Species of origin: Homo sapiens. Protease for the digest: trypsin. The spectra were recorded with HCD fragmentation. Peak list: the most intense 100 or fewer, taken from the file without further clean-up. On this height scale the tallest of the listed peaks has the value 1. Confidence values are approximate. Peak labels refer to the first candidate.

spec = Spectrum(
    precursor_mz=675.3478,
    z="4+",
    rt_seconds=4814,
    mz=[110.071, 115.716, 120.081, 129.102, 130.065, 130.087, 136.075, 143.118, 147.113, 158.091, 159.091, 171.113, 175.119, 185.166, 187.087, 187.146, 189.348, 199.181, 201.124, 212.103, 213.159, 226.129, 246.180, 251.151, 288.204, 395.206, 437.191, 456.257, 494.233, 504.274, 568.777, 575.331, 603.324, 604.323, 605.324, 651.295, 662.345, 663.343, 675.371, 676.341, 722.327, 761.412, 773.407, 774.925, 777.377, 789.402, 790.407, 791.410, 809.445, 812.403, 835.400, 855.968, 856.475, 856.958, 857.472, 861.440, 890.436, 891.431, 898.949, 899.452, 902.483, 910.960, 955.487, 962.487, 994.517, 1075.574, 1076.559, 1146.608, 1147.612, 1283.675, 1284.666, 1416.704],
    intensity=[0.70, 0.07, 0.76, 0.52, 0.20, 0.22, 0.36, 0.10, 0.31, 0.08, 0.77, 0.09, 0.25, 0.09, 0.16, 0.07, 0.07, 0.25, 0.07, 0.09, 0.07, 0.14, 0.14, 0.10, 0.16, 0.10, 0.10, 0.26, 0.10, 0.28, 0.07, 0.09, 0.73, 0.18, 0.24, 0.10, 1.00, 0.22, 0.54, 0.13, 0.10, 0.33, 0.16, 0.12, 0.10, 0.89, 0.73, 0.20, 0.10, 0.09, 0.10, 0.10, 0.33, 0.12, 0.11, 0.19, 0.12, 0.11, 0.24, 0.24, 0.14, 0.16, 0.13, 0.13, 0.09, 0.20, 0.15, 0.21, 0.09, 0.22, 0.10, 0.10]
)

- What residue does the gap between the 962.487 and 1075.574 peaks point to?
  The residue matching the gap of 113.087 is leucine or isoleucine (L/I), residue mass 113.084.

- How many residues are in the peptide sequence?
  The peptide has 24 residues.

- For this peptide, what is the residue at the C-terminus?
  Arginine [R].

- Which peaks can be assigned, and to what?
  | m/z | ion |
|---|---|
| 175.12 | y1 |
| 288.20 | y2 |
| 504.27 | y4 |
| 605.32 | y5 |
| 662.35 | y6 |
| 861.44 | y8 |
| 962.49 | y9 |
| 1075.57 | y10 |
| 1146.61 | y11 |
| 1283.68 | y12 |
| 898.95 | y17++ |
| 955.49 | y18++ |
| 456.26 | b4 |
| 603.32 | b5 |
| 789.40 | b6 |
| 395.21 | b6++ |
| 902.48 | b7 |
| 812.40 | b14++ |
| 158.09 | y1-NH3 |
| 890.44 | y17-NH3++ |
| 910.96 | b16-NH3++ |
| 575.33 | a5 |
| 761.41 | a6 |
| 143.12 | internal-LG-CO |
| 171.11 | internal-LG |
| 251.15 | internal-IH |
| 110.07 | H immonium |
| 120.08 | F immonium |
| 159.09 | W immonium |
| 604.32 | b5 13C |
| 663.34 | y6 13C |
| 790.41 | b6 13C |
| 791.41 | b6 13C2 |
| 899.45 | y17++ 13C |
| 1147.61 | y11 13C |

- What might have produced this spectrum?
    RLGEFWLGNDNIHALTAQGTSELR (prob. 99%)

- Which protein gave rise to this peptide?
  Ficolin-2 (FCN2, Q15485), residues 169 to 192.

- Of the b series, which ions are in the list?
  b4, b5, b6, b7 and b14.